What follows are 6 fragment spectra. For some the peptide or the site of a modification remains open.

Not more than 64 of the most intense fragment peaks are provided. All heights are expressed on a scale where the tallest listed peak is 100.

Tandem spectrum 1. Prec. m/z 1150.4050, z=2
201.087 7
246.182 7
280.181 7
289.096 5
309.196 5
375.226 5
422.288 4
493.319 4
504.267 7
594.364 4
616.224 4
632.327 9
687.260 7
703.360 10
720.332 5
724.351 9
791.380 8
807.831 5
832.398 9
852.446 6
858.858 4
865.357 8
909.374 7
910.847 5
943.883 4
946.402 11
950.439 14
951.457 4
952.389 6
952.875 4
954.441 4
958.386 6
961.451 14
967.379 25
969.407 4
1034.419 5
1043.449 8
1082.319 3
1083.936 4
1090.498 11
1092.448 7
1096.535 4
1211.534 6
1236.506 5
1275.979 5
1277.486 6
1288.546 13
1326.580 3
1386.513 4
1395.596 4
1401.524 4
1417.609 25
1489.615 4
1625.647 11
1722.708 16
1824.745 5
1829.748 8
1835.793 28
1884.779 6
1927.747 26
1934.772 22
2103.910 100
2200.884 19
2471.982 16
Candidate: AESS[Phospho]DSGAES[Phospho]EEEEAQEEVK (about even, 40%) or AESSDS[Phospho]GAES[Phospho]EEEEAQEEVK (less likely, 30%) or AES[Phospho]SDSGAES[Phospho]EEEEAQEEVK (less likely, 25%)
Localization is not certain.
Protein match: Acyl-CoA-binding domain-containing protein 5 (ACBD5, Q5T8D3)
Location: 191-210
Measured neutral mass: 2298.795 Da
Peak annotations (first sequence):
ion	m/z
y2	246.18
y3	375.23
y4	504.27
y5	632.33
y6	703.36
y7	832.40
y8	961.45
y9	1090.50
b2	201.09
y11-H3PO4	1288.55
y12-H3PO4	1417.61
y14-H2O	1625.65
b7-H3PO4	616.22
b8-H3PO4	687.26

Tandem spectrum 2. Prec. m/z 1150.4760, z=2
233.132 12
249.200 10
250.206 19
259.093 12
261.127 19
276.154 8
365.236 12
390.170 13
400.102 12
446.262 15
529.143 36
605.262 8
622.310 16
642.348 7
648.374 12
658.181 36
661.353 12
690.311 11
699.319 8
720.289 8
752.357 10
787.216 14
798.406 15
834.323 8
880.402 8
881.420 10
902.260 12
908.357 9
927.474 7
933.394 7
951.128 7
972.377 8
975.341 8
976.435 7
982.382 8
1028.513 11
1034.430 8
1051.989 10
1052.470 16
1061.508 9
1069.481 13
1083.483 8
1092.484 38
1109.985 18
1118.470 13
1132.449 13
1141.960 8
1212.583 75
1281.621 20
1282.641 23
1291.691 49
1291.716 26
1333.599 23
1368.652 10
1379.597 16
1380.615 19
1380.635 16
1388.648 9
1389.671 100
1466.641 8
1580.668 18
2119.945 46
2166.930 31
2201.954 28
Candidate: M[Oxidation]LENTDNSS[Phospho]PSTEHSQGLEK (highly likely, 95%)
Bond coverage: 12 of 19
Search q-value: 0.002
Protein match: Zinc finger CCCH-type antiviral protein 1-like (ZC3HAV1L, Q96H79)
Location: 249-268
Measured neutral mass: 2298.937 Da
Peak annotations:
ion	m/z
y2	276.15
y4	446.26
y6	661.35
y7	798.41
y9	1028.51
y11	1212.58
y12	1379.60
y13	1466.64
y14	1580.67
b2	261.13
b3	390.17
b5	605.26
b6	720.29
b7	834.32
y12-H3PO4	1281.62
y13-H3PO4	1368.65
a2	233.13
precursor-CH4SO^2	1118.47
precursor-NH3^2	1141.96

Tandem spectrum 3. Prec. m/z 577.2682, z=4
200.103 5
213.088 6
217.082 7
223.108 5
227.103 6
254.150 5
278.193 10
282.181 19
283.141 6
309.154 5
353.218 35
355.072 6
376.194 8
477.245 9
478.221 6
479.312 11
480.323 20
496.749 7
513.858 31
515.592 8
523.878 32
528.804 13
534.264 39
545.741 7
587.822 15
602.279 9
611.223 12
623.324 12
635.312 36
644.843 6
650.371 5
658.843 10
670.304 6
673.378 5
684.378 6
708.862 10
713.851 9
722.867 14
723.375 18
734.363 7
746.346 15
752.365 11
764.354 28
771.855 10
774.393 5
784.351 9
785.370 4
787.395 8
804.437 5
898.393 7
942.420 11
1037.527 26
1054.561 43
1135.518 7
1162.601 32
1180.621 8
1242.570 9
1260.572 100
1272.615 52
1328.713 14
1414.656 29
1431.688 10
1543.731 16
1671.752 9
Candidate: SRS[Phospho]AEPRPELGPGQETGTNSR (about even, 55%) or S[Phospho]RSAEPRPELGPGQETGTNSR (about even, 45%)
Localization is not certain.
Protein match: Microtubule cross-linking factor 1 (MTCL1, Q9Y4B5)
Location: 1789-1809
Measured neutral mass: 2305.044 Da
Peak annotations (first sequence):
ion	m/z
y3	376.19
y4	477.25
y5	534.26
y6	635.31
y7	764.35
b5	611.22
b9^2	545.74
b10^2	602.28
b11	1260.57
b13	1414.66
b14^2	771.86
b15	1671.75
y6-H2O^2	309.15
y7-H2O	746.35
b9-H3PO4^2	496.75
b11-H3PO4	1162.60
b11-H2O	1242.57
b12-H2O^2	670.30
b13-H3PO4^2	658.84
b14-H3PO4^2	722.87
b15-H3PO4^2	787.40
EP internal	227.10
PGQ internal	283.14
b14-H3PO4^2 M+1	723.38

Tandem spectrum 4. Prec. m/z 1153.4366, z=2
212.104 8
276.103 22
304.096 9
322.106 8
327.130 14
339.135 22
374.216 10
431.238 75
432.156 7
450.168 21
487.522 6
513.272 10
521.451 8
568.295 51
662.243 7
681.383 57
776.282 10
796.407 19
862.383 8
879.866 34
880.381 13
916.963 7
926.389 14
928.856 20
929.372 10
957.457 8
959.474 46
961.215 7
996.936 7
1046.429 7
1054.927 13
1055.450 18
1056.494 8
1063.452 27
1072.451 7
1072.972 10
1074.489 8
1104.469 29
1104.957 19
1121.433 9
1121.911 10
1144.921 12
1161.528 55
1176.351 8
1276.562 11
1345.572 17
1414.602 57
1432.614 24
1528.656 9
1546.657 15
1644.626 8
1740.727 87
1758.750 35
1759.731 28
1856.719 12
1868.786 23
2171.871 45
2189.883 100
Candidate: SSM[Oxidation]QPDNSS[Phospho]DSDYDLHGAQR (about even, 55%) or SSM[Oxidation]QPDNS[Phospho]SDSDYDLHGAQR (about even, 45%)
Localization is not certain.
Protein match: T-cell surface glycoprotein CD5 (CD5, P06127)
Location: 475-494
Measured neutral mass: 2304.859 Da
Peak annotations (first sequence):
ion	m/z
y3	374.22
y4	431.24
y5	568.30
y6	681.38
y7	796.41
y8	959.47
y9	1074.49
y10	1161.53
y11	1276.56
y14	1644.63
y16	1856.72
y16^2	928.86
b3	322.11
b4	450.17
b6	662.24
b7	776.28
y9-H2O	1056.49
y12-H3PO4	1345.57
y13-H3PO4	1432.61
y14-H3PO4	1546.66
y16-H3PO4	1758.75
y16-H3PO4^2	879.87
b3-H2O	304.10
b4-H2O	432.16
precursor-H3PO4^2	1104.47
precursor-CH4SO^2	1121.43
precursor-NH3^2	1144.92
M[Oxidation]Q internal	276.10
PDN internal	327.13

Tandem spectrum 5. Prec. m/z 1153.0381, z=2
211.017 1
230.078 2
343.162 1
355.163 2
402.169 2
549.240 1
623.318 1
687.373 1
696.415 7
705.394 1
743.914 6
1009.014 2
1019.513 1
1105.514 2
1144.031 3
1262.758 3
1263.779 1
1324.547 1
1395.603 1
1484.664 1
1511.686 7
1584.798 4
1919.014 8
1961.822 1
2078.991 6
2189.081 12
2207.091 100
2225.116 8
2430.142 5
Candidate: [Acetyl]-MDLFGDLPEPERS[Phospho]PRPAAGK (highly likely, 90%)
Bond coverage: 7 of 19
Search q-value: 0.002
Protein match: Integrin-linked kinase-associated serine/threonine phosphatase 2C (ILKAP, Q9H0C8)
Location: 1-20
Measured neutral mass: 2304.062 Da
Peak annotations:
ion	m/z
y7	696.42
y9	1019.51
y11^2	623.32
y14	1584.80
y18^2	1009.01
b3	402.17
b4	549.24
y13-H3PO4^2	687.37
y14-H3PO4^2	743.91
y18-H3PO4	1919.01
b13-H3PO4	1511.69
precursor-H2O^2	1144.03

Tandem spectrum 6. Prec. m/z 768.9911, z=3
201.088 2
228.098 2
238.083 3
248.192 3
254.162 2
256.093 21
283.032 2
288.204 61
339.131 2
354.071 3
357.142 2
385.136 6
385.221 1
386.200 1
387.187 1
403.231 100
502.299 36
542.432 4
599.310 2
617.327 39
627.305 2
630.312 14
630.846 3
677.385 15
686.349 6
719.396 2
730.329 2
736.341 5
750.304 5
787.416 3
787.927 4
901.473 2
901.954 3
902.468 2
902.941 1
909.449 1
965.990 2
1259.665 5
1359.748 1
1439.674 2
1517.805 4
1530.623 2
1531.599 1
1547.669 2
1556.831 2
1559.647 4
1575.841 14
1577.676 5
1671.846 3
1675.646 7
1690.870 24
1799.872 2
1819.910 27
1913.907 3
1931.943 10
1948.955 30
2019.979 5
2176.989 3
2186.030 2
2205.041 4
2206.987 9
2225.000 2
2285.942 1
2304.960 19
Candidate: RPRPST[Phospho]PAEEDEDDPEQEK (about even, 40%) or RPRPS[Phospho]TPAEEDEDDPEQEK (less likely, 20%)
Localization is not certain.
Measured neutral mass: 2303.951 Da
Peak annotations (first sequence):
ion	m/z
y5	630.31
y13	1530.62
b2	254.16
b14	1675.65
y3-H2O	386.20
y3-NH3	387.19
b6-H3PO4	677.39
b14-H3PO4	1577.68
precursor-H3PO4^3	736.34
precursor	2304.96

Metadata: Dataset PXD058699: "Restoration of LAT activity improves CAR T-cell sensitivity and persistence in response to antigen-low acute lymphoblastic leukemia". The specimen is from Homo sapiens. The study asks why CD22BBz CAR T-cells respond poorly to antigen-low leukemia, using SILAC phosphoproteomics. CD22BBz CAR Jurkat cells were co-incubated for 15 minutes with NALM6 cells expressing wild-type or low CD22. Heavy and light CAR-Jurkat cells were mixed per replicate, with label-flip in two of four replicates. The sample was digested using trypsin. The instrument in this experiment was Q Exactive HF-X. The peak lists were processed by MaxQuant, which moves fragments of known charge to their 1+ m/z.